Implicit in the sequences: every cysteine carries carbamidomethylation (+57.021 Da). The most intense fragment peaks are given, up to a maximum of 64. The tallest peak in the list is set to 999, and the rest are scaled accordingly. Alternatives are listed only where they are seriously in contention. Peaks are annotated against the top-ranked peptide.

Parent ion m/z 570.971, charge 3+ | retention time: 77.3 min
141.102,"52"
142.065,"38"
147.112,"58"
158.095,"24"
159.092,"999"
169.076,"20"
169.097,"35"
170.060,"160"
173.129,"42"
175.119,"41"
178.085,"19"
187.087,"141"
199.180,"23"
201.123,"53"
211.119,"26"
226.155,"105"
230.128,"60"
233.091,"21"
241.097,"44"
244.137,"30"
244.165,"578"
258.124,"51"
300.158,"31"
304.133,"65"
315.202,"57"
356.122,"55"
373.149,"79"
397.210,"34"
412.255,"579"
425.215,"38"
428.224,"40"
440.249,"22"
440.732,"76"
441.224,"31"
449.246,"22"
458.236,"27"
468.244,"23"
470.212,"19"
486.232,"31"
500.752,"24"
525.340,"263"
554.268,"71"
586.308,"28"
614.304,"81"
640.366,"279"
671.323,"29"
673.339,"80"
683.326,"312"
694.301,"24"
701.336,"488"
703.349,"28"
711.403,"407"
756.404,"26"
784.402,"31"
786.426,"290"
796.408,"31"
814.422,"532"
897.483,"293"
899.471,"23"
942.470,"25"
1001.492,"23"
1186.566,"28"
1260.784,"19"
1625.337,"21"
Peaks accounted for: {"internal PA-28": 141.102, "y1": 147.112, "Imm-W": 159.092, "internal PA": 169.097, "internal SI-28": 173.129, "internal SI": 201.123, "b2-17": 211.119, "y2-18": 226.155, "internal AW-28": 230.128, "y2": 244.165, "internal AW": 258.124, "internal ADI": 300.158, "y3": 315.202, "internal WAD": 373.149, "internal ADIP": 397.210, "y4": 412.255, "b4": 428.224, "y8-17(2+)": 440.732, "y8(2+)": 449.246, "internal AWSI": 458.236, "internal IWAD": 486.232, "b8(2+)": 500.752, "y5": 525.340, "a5": 586.308, "b5": 614.304, "y6": 640.366, "a6": 673.339, "b6-18": 683.326, "b6": 701.336, "y7": 711.403, "a7": 786.426, "b7-18": 796.408, "b7": 814.422, "y8": 897.483, "b10": 1186.566}
ID: AREAWSIWADIPAPK 99%
Chemical formula: C80H119N21O21
Matched intensity: 84%
Bonds covered: 11 of 14
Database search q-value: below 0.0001
Source protein: Alpha-aminoadipic semialdehyde dehydrogenase (ALDH7A1, A0A3S5ZP98)
Location: 95-109

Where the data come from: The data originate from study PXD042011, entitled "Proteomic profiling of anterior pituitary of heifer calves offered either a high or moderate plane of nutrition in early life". The analysed material came from Bos taurus. Sample details: material: anterior pituitary; time: 21 weeks of age. Digestion enzyme: trypsin. For these measurements the instrument was Q Exactive HF and fragmentation was done by HCD.